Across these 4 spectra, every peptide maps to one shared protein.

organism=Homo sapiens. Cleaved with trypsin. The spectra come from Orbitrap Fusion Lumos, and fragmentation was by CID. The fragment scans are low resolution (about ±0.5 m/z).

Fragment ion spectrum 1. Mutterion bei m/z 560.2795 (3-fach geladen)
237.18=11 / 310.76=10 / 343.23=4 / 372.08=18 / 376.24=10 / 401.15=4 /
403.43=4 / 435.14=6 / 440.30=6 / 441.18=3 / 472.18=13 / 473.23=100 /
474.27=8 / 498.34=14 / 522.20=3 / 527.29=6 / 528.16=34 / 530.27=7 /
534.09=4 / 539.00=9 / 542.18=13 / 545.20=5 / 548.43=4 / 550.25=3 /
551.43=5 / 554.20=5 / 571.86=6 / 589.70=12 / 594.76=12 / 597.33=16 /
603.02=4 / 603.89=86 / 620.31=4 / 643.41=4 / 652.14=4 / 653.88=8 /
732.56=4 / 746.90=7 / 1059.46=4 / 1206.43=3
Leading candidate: ADWLSHYWM(+15.99)PK(+229.16) (very strong)
Assigned peaks: 237.18: y2^2+, 310.76: y3^2+, 376.24: y1, 473.23: y2, 474.27: y2 13C, 498.34: y9^3+, 530.27: b8^2+, 594.76: b9-H2O^2+, 597.33: y7^2+, 603.89: b9^2+, 620.31: y3, 643.41: b10-H2O^2+, 652.14: b10^2+, 653.88: y8^2+, 746.90: y9^2+, 1059.46: b8, 1206.43: b9

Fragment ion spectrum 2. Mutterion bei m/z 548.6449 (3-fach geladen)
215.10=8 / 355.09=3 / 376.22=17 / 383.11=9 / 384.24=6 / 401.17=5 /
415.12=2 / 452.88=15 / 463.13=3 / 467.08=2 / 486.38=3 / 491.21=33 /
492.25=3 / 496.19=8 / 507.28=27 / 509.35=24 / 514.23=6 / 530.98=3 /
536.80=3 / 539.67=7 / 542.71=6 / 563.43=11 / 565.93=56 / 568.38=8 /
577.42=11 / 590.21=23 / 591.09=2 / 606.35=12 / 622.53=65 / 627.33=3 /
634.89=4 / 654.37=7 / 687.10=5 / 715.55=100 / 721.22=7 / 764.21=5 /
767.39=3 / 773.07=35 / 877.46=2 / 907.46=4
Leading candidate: VDGEIILHLYDK(+229.16) (very strong)
Assigned peaks: 215.10: b2, 376.22: y1, 383.11: b4-H2O, 401.17: b4, 452.88: y5^2+, 491.21: y2, 492.25: y2 13C, 496.19: b5-H2O or b9^2+, 509.35: y6^2+, 514.23: b5, 565.93: y7^2+, 568.38: b10-H2O^2+, 577.42: b10^2+, 622.53: y8^2+, 627.33: b6, 634.89: b11^2+, 654.37: y3, 687.10: y9^2+, 715.55: y10^2+, 767.39: y4, 773.07: y11^2+, 877.46: b8

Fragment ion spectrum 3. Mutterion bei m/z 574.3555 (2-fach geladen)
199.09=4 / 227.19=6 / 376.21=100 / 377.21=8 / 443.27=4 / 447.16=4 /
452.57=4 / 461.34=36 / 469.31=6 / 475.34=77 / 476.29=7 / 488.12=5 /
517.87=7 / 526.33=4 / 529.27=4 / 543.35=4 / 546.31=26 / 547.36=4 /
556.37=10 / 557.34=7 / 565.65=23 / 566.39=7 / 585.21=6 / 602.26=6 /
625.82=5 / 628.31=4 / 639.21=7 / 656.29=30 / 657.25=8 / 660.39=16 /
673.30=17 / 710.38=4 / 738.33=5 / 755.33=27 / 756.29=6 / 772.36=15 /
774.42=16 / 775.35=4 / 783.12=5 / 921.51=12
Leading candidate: ILFNNAVK(+229.16) (very strong)
Assigned peaks: 199.09: a2, 227.19: b2, 376.21: y1, 377.21: y1 13C, 461.34: y6^2+, 475.34: y2, 476.29: y2 13C, 488.12: b4, 517.87: y7^2+, 529.27: y3-NH3, 546.31: y3, 547.36: y3 13C, 585.21: b5-NH3, 602.26: b5, 656.29: b6-NH3, 657.25: b6-NH3 13C, 660.39: y4, 673.30: b6, 755.33: b7-NH3, 756.29: b7-NH3 13C, 772.36: b7, 774.42: y5, 775.35: y5 13C, 921.51: y6

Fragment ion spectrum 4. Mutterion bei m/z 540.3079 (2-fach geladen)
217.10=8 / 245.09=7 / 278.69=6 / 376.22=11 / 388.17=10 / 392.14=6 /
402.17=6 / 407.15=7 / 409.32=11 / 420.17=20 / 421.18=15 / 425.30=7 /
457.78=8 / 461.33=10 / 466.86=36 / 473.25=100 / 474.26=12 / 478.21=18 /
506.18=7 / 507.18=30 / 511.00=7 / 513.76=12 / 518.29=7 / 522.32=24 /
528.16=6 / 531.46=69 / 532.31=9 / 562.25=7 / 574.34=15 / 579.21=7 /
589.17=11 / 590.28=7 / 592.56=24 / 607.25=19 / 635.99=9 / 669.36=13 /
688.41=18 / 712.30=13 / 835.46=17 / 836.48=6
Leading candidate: FPFNTPK(+229.16) (very strong)
Assigned peaks: 217.10: a2, 245.09: b2, 376.22: y1, 392.14: b3, 409.32: y5-H2O^2+, 457.78: y6-H2O^2+, 466.86: y6^2+, 473.25: y2, 474.26: y2 13C, 478.21: a4, 506.18: b4, 531.46: parent-H2O^2+, 574.34: y3, 579.21: a5, 589.17: b5-H2O, 607.25: b5, 688.41: y4, 835.46: y5, 836.48: y5 13C

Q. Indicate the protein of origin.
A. Asparagine synthetase [glutamine-hydrolyzing] (ASNS, P08243).

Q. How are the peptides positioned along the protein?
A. VDGEIILHLYDK (96-107), ILFNNAVK (237-244), FPFNTPK (505-511), ADWLSHYWMPK (530-540).

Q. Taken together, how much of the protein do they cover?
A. Of 561 residues, they cover 38 (7%).